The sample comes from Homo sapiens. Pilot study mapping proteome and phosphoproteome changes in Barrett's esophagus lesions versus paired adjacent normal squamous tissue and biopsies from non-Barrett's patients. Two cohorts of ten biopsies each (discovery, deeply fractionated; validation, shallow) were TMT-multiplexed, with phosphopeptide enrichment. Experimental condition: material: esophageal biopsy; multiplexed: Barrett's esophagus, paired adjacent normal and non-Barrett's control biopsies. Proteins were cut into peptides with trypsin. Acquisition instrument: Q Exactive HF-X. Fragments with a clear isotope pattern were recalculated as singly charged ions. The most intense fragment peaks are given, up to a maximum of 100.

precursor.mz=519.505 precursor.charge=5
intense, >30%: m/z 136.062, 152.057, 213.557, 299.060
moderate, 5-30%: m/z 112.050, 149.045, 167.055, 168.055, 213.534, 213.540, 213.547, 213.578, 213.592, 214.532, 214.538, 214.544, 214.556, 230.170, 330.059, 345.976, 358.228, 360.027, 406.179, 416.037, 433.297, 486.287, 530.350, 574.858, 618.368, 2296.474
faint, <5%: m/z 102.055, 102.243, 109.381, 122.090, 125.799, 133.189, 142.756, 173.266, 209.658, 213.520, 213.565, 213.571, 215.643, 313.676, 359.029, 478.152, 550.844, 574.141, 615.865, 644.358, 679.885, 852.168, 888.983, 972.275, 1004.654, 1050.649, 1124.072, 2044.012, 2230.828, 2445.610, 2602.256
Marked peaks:
y2 433.297
y3 530.350
y7++ 574.858
y8++ 618.368
b1 358.228
b3 486.287
b5 644.358
b7++ 550.844
b9++ 679.885
E immonium 102.055
whole tag 230.170
Assignment: (+229.16)-QAGASVK(+229.16)EESSSSK(+229.16)PGK(+229.16), probability 90%
Calculated monoisotopic mass: 2592.4894 Da
Intensity explained: 11%
Bonds covered: 8 of 16
Measured neutral mass: 2592.489 Da